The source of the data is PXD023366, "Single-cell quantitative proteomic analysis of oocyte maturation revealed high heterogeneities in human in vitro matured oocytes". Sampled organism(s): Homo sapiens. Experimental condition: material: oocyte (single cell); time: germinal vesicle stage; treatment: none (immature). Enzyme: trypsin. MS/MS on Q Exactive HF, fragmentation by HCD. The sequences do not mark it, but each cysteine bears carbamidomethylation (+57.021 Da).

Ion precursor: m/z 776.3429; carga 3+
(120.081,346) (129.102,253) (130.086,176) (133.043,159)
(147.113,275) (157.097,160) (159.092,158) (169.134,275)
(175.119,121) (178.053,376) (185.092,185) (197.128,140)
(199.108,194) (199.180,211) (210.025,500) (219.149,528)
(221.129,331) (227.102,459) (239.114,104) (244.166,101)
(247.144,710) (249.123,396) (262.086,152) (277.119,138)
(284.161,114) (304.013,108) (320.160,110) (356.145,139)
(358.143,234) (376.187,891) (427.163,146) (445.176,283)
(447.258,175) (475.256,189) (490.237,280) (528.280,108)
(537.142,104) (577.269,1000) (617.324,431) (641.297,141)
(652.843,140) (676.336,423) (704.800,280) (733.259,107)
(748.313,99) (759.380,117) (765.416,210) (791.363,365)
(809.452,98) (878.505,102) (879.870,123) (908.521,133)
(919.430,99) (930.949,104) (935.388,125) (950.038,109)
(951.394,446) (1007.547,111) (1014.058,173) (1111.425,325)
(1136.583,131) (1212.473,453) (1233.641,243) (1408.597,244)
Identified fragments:
- 175.12: y1 +R
- 490.24: y4 +SNN
- 577.27: y5 +S
- 676.34: y6 +V
- 791.36: y7 +D
- 951.39: y8 +C
- 1111.43: y9 +C
- 1212.47: y10 +T
- 1408.60: y12 +PV
- 704.80: y12++
- 748.31: y13++ +S
- 247.14: b2 +VF
- 376.19: b3 +E
- 475.26: b4 +V
- 919.43: b8
- 219.15: a2
- 447.26: a4
- 157.10: int. SP-CO
- 169.13: int. VP-CO
- 185.09: int. SP
- 197.13: int. VP
- 199.11: int. PE-CO
- 227.10: int. PE
- 249.12: int. FE-CO
- 262.09: int. TC
- 277.12: int. FE
- 284.16: int. SPV
- 358.14: int. PEM
- 445.18: int. PEMS
- 537.14: int. TCCD
- 641.30: int. PEMSPV
- 733.26: int. PVTCCD
- 120.08: imm(F)
- 133.04: imm(C(cam))
ID: VFEVPEMSPVTCCDVSSNNR
Confidence: 99%
PTMs: only the fixed ones
Calculated mass: 2326.0028 Da
Intensity explained: 65%
Protein match: Transducin-like enhancer protein 6 (TLE6, Q9H808)
Species: Homo sapiens
Residues whose order the peaks leave open: V1-F2, P5-M7, P9-V10, S17-N19